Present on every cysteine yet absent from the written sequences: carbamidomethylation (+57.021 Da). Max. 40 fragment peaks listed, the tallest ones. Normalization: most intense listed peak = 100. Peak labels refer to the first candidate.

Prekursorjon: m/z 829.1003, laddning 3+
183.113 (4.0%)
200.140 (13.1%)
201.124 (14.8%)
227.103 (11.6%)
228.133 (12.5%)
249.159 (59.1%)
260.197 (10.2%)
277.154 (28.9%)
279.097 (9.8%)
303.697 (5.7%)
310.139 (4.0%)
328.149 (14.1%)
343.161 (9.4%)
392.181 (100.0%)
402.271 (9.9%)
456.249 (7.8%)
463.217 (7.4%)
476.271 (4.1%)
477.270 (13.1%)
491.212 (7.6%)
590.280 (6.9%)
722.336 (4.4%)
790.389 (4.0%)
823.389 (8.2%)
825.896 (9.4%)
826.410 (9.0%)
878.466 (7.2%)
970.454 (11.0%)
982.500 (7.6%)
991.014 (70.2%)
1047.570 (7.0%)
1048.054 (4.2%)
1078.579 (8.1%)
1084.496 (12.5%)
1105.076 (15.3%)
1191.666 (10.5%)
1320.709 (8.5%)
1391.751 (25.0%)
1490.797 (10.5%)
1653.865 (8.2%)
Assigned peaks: no ion series assigned
Candidate: no peptide assigned
Observed mass: 2484.279 Da

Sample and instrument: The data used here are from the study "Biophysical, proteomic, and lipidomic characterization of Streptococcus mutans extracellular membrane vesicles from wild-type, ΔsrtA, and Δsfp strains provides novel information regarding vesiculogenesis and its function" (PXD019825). This sample is of Streptococcus mutans serotype C origin. The sample: material: cytoplasmic membrane; medium: Terleckyj defined medium; genotype: sfp deletion. Cleaved with trypsin. What were the spectra measured on? Q Exactive HF.